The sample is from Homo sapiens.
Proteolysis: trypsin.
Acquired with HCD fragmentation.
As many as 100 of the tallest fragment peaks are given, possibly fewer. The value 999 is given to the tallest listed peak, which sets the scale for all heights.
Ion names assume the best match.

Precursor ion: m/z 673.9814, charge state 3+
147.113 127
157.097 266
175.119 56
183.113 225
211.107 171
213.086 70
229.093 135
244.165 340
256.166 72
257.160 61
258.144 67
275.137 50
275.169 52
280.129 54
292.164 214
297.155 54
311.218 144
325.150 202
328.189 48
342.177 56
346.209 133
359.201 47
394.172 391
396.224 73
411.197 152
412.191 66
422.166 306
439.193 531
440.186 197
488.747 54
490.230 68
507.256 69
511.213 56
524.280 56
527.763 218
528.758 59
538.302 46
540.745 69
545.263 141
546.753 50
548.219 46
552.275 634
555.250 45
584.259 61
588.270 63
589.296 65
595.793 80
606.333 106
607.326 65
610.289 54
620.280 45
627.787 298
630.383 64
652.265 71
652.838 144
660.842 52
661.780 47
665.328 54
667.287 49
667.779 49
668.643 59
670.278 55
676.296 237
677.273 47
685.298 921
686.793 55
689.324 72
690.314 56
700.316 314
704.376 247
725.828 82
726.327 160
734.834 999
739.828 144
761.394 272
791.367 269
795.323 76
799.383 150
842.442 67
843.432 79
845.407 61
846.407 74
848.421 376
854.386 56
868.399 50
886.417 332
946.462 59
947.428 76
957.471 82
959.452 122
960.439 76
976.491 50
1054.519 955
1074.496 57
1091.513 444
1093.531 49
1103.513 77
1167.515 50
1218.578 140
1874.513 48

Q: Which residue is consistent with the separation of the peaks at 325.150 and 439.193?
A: Delta = 114.043; match: asparagine (N) (residue mass 114.043).

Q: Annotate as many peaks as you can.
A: 147.113 (y_1+ +K) | 275.169 (y_2+ +Q) | 346.209 (y_3+ +A) | 700.316 (y_6+ +GC[+57.0215]H) | 799.383 (y_7+ +V) | 886.417 (y_8+ +S) | 540.745 (y_10++ +GH) | 1167.515 (y_11+ +S) | 584.259 (y_11++) | 627.787 (y_12++ +S) | 685.298 (y_13++ +D) | 734.834 (y_14++ +V) | 791.367 (y_15++ +L) | 211.107 (b_2+ +[-17.0265]-QV) | 325.150 (b_3+ +N) | 439.193 (b_4+ +N) | 552.275 (b_5+ +L) | 689.324 (b_14++) | 257.160 (y_2-H2O+) | 258.144 (y_2-NH3+) | 868.399 (y_8-H2O+) | 676.296 (y_13-H2O++) | 725.828 (y_14-H2O++) | 726.327 (y_14-NH3++) | 422.166 (b_4-NH3+) | 183.113 (a_2+) | 297.155 (a_3+) | 411.197 (a_4+) | 524.280 (a_5+) | 157.097 (internal VG) | 229.093 (internal NN) | 342.177 (internal NNL)

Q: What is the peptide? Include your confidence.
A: [-17.0265]-QVNNLVDSSGHSVGC[+57.0215]HAQK
Conf.: 99%
Lower-ranked matches: n/a

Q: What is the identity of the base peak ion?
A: The ion y_14++ gives the peak at m/z 734.834; it corresponds to the last 14 residues (VDSSGHSVGCHAQK), charge 2+.

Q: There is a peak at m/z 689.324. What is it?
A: m/z 689.324 corresponds to b_14++, i.e. the first 14 residues (QVNNLVDSSGHSVG), charge 2+.

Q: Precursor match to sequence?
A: The calculated m/z is 673.9816, so the error is -0.2 ppm.

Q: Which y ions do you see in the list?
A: y1, y2, y3, y6, y7, y8, y10, y11, y12, y13, y14 and y15.